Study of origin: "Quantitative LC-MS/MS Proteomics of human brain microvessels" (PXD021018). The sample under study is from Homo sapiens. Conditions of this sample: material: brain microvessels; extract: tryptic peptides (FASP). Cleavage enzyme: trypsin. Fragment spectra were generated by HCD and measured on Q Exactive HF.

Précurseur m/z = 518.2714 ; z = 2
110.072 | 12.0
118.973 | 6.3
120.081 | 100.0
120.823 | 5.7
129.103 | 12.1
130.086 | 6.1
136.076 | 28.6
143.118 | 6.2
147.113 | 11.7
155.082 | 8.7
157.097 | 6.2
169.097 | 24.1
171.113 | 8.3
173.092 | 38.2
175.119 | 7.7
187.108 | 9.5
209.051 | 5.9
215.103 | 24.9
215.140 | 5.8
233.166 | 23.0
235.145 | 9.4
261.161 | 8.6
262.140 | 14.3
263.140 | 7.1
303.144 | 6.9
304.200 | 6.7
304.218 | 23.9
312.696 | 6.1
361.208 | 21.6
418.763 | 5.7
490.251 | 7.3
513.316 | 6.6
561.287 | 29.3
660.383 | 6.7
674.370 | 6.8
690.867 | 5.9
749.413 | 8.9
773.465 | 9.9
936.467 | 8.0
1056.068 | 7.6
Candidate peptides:
- VDFLAEVDK, 0.99
Formula: C47H74N10O16 | Mass error: -0.2 ppm | Matched intensity: 51% | Bonds covered: 8 of 8 | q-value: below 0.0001 | Species: Homo sapiens | Measured neutral mass: 1034.528 Da | Cleavage: one end was not made by the enzyme | Order taken from the database: none
Annotated peaks:
110.072 | 12.0 (n/a)
118.973 | 6.3 (n/a)
120.081 | 100.0 (Imm-F)
120.823 | 5.7 (n/a)
129.103 | 12.1 (y1-H2O)
130.086 | 6.1 (y1-NH3)
136.076 | 28.6 (n/a)
143.118 | 6.2 (n/a)
147.113 | 11.7 (y1)
155.082 | 8.7 (n/a)
157.097 | 6.2 (n/a)
169.097 | 24.1 (n/a)
171.113 | 8.3 (n/a)
173.092 | 38.2 (n/a)
175.119 | 7.7 (n/a)
187.108 | 9.5 (a2)
209.051 | 5.9 (n/a)
215.103 | 24.9 (b2)
215.140 | 5.8 (n/a)
233.166 | 23.0 (int(FL-CO))
235.145 | 9.4 (n/a)
261.161 | 8.6 (int(FL))
262.140 | 14.3 (y2)
263.140 | 7.1 (n/a)
303.144 | 6.9 (n/a)
304.200 | 6.7 (n/a)
304.218 | 23.9 (n/a)
312.696 | 6.1 (n/a)
361.208 | 21.6 (y3)
418.763 | 5.7 (n/a)
490.251 | 7.3 (y4)
513.316 | 6.6 (n/a)
561.287 | 29.3 (y5)
660.383 | 6.7 (n/a)
674.370 | 6.8 (y6)
690.867 | 5.9 (n/a)
749.413 | 8.9 (n/a)
773.465 | 9.9 (n/a)
936.467 | 8.0 (y8)
1056.068 | 7.6 (n/a)